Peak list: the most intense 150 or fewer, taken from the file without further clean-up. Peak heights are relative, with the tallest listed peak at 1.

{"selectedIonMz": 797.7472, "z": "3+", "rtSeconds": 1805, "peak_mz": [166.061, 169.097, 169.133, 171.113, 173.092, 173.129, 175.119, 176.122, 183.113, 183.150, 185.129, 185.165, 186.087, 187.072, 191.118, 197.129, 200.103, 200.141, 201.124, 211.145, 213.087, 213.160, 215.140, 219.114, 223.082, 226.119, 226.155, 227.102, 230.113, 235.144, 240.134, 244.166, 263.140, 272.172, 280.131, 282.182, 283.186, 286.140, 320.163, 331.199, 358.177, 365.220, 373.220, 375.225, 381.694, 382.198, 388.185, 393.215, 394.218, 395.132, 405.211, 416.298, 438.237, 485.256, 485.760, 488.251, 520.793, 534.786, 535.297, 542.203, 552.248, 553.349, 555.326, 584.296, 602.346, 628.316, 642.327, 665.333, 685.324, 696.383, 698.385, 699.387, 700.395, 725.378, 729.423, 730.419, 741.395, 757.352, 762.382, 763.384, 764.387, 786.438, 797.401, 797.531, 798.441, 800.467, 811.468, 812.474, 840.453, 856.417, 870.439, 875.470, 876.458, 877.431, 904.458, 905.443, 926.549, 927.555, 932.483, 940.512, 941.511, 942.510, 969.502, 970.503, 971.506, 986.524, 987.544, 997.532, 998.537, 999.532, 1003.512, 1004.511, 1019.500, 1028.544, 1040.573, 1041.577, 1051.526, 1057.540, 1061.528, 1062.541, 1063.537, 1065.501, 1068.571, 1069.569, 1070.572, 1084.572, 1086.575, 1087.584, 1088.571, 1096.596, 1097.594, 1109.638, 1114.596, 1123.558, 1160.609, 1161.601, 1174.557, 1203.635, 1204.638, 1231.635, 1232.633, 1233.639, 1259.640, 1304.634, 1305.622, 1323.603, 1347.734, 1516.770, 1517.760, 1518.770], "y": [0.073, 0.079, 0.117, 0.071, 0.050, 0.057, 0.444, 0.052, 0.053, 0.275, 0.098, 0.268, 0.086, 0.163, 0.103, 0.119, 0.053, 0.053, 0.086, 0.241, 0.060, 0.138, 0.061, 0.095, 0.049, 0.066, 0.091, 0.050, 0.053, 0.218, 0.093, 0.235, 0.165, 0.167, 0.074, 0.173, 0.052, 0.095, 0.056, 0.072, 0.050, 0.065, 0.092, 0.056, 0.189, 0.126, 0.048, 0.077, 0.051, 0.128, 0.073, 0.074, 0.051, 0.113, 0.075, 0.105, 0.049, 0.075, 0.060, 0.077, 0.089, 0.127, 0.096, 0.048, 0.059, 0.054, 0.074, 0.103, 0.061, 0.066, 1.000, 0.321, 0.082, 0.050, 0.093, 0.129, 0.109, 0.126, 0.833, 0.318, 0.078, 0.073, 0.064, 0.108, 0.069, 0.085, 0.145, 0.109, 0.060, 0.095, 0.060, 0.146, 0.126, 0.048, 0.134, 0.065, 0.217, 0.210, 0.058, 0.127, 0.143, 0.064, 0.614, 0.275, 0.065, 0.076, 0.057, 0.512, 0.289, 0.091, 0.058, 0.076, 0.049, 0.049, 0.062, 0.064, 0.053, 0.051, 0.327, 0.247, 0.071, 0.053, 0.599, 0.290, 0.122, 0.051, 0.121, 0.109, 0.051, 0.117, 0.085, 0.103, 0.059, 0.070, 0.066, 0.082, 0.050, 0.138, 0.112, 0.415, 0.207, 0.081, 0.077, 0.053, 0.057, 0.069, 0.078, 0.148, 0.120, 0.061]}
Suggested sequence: VLDVREQEVYVGELPLM[Oxidation]TER
How sure: 99%
Modifications: oxidation on M17; Formula: C104H171N27O35S; Precursor mass error: +1.9 ppm; Intensity explained: 56%; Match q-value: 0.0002; Taxon: Nitrospira moscoviensis; Order taken from the database: V1-L2, D3-Q7, T18-E19
Peak labels: y1 175.119 | y3 405.211 | y4 552.248 | y5 665.333 | y6 762.382 | y6²⁺ 381.694 | y7 875.470 | y7²⁺ 438.237 | y8 1004.511 | y9 1061.528 | y10 1160.609 | b2 213.160 | b7 840.453 | b8 969.502 | b8²⁺ 485.256 | b9 1068.571 | b9²⁺ 534.786 | b10 1231.635 | b13 1516.770 | y3-NH3 388.185 | y4-CH4SO 488.251 | y6-CH4SO 698.385 | y7-CH4SO 811.468 | y8-CH4SO 940.512 | y9-CH4SO 997.532 | y10-CH4SO 1096.596 | a2 185.165 | a8 941.511 | a9 1040.573 | a10 1203.635 | VGE internal 286.140 | YVG internal 320.163 | y1 13C 176.122 | y6²⁺ 13C 382.198 | b8²⁺ 13C 485.760 | y6-CH4SO 13C 699.387 | y6-CH4SO 13C2 700.395 | y6 13C 763.384 | y6 13C2 764.387 | y7-CH4SO 13C 812.474 | a8 13C 942.510 | b8 13C 970.503 | b8 13C2 971.506 | y9-CH4SO 13C 998.537 | y9-CH4SO 13C2 999.532 | a9 13C 1041.577 | y9 13C 1062.541 | y9 13C2 1063.537 | b9 13C 1069.569 | b9 13C2 1070.572 | y10-CH4SO 13C 1097.594 | a10 13C 1204.638 | b10 13C 1232.633 | b10 13C2 1233.639

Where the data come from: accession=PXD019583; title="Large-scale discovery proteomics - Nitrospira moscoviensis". Sample from Nitrospira moscoviensis. Conditions of this sample: strain: M-1; genome: NZ_CP011801.1; material: cells; medium: NOB mineral salts medium with nitrite; setting: membrane bioreactor, steady state; extract: membrane protein fraction (DDM solubilised). Protease used: trypsin. Run on Q Exactive.